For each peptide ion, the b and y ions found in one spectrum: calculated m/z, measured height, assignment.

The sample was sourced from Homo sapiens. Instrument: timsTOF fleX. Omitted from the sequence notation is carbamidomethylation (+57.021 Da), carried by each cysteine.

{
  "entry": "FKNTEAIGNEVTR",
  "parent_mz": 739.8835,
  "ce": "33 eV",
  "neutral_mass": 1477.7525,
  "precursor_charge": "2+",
  "x": [276.167, 390.214, 504.278, 618.321, 620.304, 675.342, 691.341, 788.426, 804.425, 859.463, 988.506, 1089.553, 1104.532, 1203.596, 1203.600, 1304.648],
  "int": [58, 69, 54, 57, 29, 74, 20, 37, 25, 49, 100, 20, 35, 50, 22, 40],
  "annotation": ["y2", "b3", "y4", "y5", "b5", "y6", "b6", "y7", "b7", "y8", "y9", "y10", "b10", "y11", "b11", "b12"]
}

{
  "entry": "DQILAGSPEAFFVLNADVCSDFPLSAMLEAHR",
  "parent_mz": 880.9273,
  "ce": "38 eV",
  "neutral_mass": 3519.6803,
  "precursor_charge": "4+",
  "x": [244.093, 312.178, 357.177, 383.215, 470.261, 512.258, 541.298, 562.798, 598.320, 625.342, 636.332, 685.352, 693.845, 737.361, 756.382, 782.404, 817.377, 827.419, 866.911, 911.447, 914.451, 924.424, 959.943, 982.484, 1016.964, 1027.535, 1073.506, 1123.041, 1124.588, 1129.552, 1196.575, 1270.109, 1271.656, 1276.621, 1305.628, 1370.149, 1375.689, 1386.683, 1418.675],
  "int": [49, 39, 85, 53, 46, 50, 69, 86, 51, 58, 100, 38, 62, 66, 51, 31, 65, 21, 67, 41, 10, 93, 30, 41, 69, 33, 89, 97, 37, 90, 60, 73, 18, 36, 46, 10, 38, 33, 96],
  "annotation": ["b2", "y2", "b3", "y3", "b4", "y4", "b5", "y10 2+", "b6", "y5", "y11 2+", "b7", "y12 2+", "y13 2+", "y6", "b8", "y14 2+", "y7", "y15 2+", "b9", "y8", "y16 2+", "y17 2+", "b10", "y18 2+", "y9", "y19 2+", "y20 2+", "y10", "b11", "y21 2+", "y22 2+", "y11", "b12", "y23 2+", "y24 2+", "b13", "y12", "y25 2+"]
}

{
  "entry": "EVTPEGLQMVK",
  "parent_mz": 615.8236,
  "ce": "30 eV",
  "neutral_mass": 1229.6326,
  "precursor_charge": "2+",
  "x": [330.166, 556.261, 675.386, 804.428, 901.481, 1002.529],
  "int": [100, 48, 62, 87, 75, 32],
  "annotation": ["b3", "b5", "y6", "y7", "y8", "y9"]
}

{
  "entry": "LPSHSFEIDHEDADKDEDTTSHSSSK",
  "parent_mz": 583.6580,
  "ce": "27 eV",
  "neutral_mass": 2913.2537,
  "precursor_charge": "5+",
  "x": [234.145, 321.177, 399.693, 408.209, 417.701, 475.215, 545.268, 597.249, 632.300, 661.297, 704.312, 733.348, 739.831, 754.329, 797.344, 798.378, 811.842, 911.462, 1193.492],
  "int": [47, 39, 65, 47, 91, 94, 73, 88, 71, 39, 43, 74, 100, 70, 72, 92, 86, 48, 45],
  "annotation": ["y2", "y3", "b7 2+", "y4", "y8 2+", "y9 2+", "y5", "y11 2+", "y6", "y12 2+", "b12 2+", "y7", "b13 2+", "y14 2+", "b14 2+", "b7", "y15 2+", "b8", "y11"]
}

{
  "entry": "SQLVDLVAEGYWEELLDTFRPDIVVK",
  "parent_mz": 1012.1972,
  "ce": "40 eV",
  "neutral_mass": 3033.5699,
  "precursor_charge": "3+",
  "x": [216.098, 329.182, 428.250, 458.334, 537.819, 543.277, 595.332, 651.874, 656.361, 670.413, 708.417, 755.430, 826.467, 826.515, 930.499, 955.509, 1012.030, 1012.531, 1040.541, 1105.062, 1140.581, 1175.594, 1190.115, 1246.657, 1302.742, 1304.171, 1353.705, 1410.247],
  "int": [30, 37, 47, 45, 42, 30, 64, 34, 63, 16, 28, 59, 46, 32, 33, 29, 53, 100, 57, 28, 47, 18, 20, 27, 12, 35, 28, 56],
  "annotation": ["b2", "b3", "b4", "y4", "y9 2+", "b5", "y10 2+", "y11 2+", "b6", "y6", "y12 2+", "b7", "b8", "y7", "y15 2+", "b9", "y16 2+", "b10", "y17 2+", "y18 2+", "y19 2+", "b11", "y20 2+", "y21 2+", "y11", "y22 2+", "y23 2+", "y24 2+"]
}

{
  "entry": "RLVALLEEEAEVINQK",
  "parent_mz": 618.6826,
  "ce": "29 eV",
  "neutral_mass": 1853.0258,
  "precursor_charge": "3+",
  "x": [369.261, 389.214, 398.258, 462.779, 502.298, 527.301, 553.382, 562.819, 601.367, 627.340, 666.466, 730.409, 733.417, 795.509, 801.446, 924.551, 930.489, 1053.594, 1059.532, 1188.574, 1253.674, 1352.742, 1465.826],
  "int": [41, 34, 71, 40, 6, 32, 59, 33, 34, 70, 100, 28, 15, 30, 51, 57, 40, 47, 22, 15, 16, 6, 23],
  "annotation": ["b3", "y3", "b7 2+", "b8 2+", "y4", "b9 2+", "b5", "b10 2+", "y5", "b11 2+", "b6", "y6", "b13 2+", "b7", "y7", "b8", "y8", "b9", "y9", "y10", "b11", "b12", "b13"]
}

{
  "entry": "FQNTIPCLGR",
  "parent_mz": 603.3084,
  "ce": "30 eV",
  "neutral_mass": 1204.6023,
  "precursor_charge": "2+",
  "x": [276.134, 390.177, 491.225, 505.255, 602.308, 604.309, 701.362, 715.392, 816.440, 930.483],
  "int": [22, 43, 44, 22, 100, 55, 24, 18, 16, 35],
  "annotation": ["b2", "b3", "b4", "y4", "y5", "b5", "b6", "y6", "y7", "y8"]
}